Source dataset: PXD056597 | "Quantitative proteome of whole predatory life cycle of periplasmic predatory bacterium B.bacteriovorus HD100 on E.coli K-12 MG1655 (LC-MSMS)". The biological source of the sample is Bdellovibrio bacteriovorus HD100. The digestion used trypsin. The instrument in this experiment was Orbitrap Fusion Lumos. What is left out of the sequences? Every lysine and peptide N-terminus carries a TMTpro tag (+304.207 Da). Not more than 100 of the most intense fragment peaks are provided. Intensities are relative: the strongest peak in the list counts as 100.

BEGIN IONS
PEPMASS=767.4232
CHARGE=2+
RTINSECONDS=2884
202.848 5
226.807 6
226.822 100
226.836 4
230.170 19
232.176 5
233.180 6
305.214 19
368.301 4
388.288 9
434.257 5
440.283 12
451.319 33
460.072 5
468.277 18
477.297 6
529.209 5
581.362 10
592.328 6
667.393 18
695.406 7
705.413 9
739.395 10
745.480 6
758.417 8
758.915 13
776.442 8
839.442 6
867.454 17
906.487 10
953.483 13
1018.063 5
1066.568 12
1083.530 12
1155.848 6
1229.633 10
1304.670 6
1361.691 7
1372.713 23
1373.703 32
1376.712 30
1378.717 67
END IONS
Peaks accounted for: 305.214 whole tag; 440.283 a1; 451.319 y1; 468.277 b1; 581.362 b2; 667.393 y3; 695.406 b3; 758.417 precursor-H2O++; 758.915 precursor-NH3++; 839.442 y5; 867.454 b5; 953.483 y6; 1066.568 y7; 1083.530 b7
Candidates, best first:
1. YINGDTDK [98%]
Mods: only the fixed ones; Chemical formula: C55[13C]14H110N12[15N]4O22; Protein: FHA domain-containing protein (Bd0472, Q6MQJ4); Position in protein: 428-435; Species: Bdellovibrio bacteriovorus